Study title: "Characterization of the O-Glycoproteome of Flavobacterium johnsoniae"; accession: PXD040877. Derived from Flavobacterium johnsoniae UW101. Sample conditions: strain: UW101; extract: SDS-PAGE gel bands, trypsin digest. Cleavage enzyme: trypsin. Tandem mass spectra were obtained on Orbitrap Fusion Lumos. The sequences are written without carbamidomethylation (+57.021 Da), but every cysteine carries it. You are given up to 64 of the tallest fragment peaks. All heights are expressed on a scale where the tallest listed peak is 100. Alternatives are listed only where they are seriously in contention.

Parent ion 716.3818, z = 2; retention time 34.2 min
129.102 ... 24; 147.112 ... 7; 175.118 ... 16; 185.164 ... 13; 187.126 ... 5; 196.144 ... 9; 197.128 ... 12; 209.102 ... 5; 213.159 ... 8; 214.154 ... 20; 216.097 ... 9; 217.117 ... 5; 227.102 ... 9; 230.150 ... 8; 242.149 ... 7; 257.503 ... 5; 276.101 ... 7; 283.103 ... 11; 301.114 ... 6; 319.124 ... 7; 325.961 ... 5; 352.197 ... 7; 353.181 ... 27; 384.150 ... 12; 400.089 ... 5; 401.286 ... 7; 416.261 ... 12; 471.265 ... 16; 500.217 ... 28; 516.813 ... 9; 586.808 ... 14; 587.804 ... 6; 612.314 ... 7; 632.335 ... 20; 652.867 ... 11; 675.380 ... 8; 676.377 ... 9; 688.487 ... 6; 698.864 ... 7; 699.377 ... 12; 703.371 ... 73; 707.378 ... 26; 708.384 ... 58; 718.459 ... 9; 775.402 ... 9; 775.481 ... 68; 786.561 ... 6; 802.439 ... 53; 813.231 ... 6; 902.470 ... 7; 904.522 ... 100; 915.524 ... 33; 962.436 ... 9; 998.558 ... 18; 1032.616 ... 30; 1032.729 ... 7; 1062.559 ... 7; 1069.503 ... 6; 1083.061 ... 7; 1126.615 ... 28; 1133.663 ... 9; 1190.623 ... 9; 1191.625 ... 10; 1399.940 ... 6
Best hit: QIQM[+15.9949]LVATDVAAR 0.99
Precursor error: -4.3 ppm | Cleavages seen: 8 of 12 | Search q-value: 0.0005 | From protein: RNA helicase (Fjoh_2402, A5FH88) | Residues: 292-304 | Organism: Flavobacterium johnsoniae | Observed mass: 1430.749 Da | Residues whose order the peaks leave open: Q1-I2, T8-D9, V10-A12
Annotated peaks:
129.102 ... 24 ?; 147.112 ... 7 ?; 175.118 ... 16 y1; 185.164 ... 13 ?; 187.126 ... 5 ?; 196.144 ... 9 ?; 197.128 ... 12 ?; 209.102 ... 5 ?; 213.159 ... 8 ?; 214.154 ... 20 a2; 216.097 ... 9 ?; 217.117 ... 5 ?; 227.102 ... 9 ?; 230.150 ... 8 ?; 242.149 ... 7 b2; 257.503 ... 5 ?; 276.101 ... 7 ?; 283.103 ... 11 ?; 301.114 ... 6 ?; 319.124 ... 7 ?; 325.961 ... 5 ?; 352.197 ... 7 ?; 353.181 ... 27 b3-17; 384.150 ... 12 ?; 400.089 ... 5 ?; 401.286 ... 7 ?; 416.261 ... 12 y4; 471.265 ... 16 ?; 500.217 ... 28 b4-17; 516.813 ... 9 ?; 586.808 ... 14 y11-18(2+); 587.804 ... 6 ?; 612.314 ... 7 b5-18; 632.335 ... 20 y6; 652.867 ... 11 ?; 675.380 ... 8 ?; 676.377 ... 9 ?; 688.487 ... 6 ?; 698.864 ... 7 ?; 699.377 ... 12 ?; 703.371 ... 73 y7; 707.378 ... 26 prec-18(2+); 708.384 ... 58 ?; 718.459 ... 9 ?; 775.402 ... 9 ?; 775.481 ... 68 ?; 786.561 ... 6 ?; 802.439 ... 53 y8; 813.231 ... 6 ?; 902.470 ... 7 ?; 904.522 ... 100 ?; 915.524 ... 33 y9; 962.436 ... 9 ?; 998.558 ... 18 y10-64; 1032.616 ... 30 ?; 1032.729 ... 7 ?; 1062.559 ... 7 y10; 1069.503 ... 6 ?; 1083.061 ... 7 ?; 1126.615 ... 28 y11-64; 1133.663 ... 9 ?; 1190.623 ... 9 y11; 1191.625 ... 10 y11 iso1; 1399.940 ... 6 ?